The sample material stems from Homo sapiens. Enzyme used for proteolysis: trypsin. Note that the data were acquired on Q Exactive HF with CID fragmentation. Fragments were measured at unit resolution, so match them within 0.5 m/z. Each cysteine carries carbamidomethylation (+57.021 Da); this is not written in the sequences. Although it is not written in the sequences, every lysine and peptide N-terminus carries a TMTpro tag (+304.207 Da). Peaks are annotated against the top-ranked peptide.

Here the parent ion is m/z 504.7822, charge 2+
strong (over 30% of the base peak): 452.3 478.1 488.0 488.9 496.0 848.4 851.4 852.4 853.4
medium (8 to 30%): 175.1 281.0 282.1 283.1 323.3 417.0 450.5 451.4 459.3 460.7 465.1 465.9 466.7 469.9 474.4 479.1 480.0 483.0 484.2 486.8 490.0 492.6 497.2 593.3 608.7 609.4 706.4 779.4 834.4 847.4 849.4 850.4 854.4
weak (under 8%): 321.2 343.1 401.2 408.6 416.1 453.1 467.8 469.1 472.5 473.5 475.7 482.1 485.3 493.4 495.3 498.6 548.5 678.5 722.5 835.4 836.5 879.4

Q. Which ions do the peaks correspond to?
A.
175.1  y1 +R
416.1  y4 +LAG
465.1  b1 +C
593.3  b3 +GA
706.4  b4 +L
834.4  b6 +AG
496.0  p-18(2+)
835.4  b6 isotope

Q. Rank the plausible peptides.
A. CGALAGR
Est. probability: 95%

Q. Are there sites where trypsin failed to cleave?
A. None were missed.

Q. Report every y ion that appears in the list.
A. y1 and y4.